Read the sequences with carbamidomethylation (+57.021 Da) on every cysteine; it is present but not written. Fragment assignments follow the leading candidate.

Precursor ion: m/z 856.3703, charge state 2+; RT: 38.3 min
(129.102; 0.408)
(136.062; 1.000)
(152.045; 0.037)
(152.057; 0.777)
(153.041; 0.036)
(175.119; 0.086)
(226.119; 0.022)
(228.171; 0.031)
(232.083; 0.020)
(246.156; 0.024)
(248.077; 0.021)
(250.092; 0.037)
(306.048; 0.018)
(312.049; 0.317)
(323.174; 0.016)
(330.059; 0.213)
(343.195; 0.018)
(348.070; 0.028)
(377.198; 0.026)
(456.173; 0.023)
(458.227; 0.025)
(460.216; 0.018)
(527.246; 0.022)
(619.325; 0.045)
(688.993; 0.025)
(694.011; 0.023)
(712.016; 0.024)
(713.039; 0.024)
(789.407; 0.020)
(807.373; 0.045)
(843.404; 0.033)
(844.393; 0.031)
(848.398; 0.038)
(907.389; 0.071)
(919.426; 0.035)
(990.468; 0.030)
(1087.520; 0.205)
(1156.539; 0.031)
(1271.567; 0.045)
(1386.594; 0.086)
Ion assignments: 175.119 = y1 | 228.171 = b2 | 246.156 = y2 | 343.195 = b3 | 377.198 = y3 | 458.227 = b4 | 460.216 = y8++ | 527.246 = b5-H3PO4 | 619.325 = y5 | 807.373 = parent-H3PO4++ | 848.398 = y7 | 919.426 = y8 | 990.468 = y9 | 1087.520 = y10 | 1156.539 = y11-H3PO4 | 1271.567 = y12-H3PO4 | 1386.594 = y13-H3PO4
Peptide matches:
* VKDDS[Phospho]PAANDLEMAR (prob. 99%)
Chemical formula: C66H111N20O29PS
Calculated mass: 1710.7284 Da
Intensity explained: 20%

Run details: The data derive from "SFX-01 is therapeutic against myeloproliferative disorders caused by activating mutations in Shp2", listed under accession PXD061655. Species: Mus musculus. Conditions of this sample: material: CD11b+ myeloid bone marrow cells; genotype: Ptpn11 D61G heterozygous; time: 2 h; medium: serum-free medium; extract: TiO2-enriched phosphopeptides. Enzyme used for proteolysis: trypsin. Acquired on Q Exactive.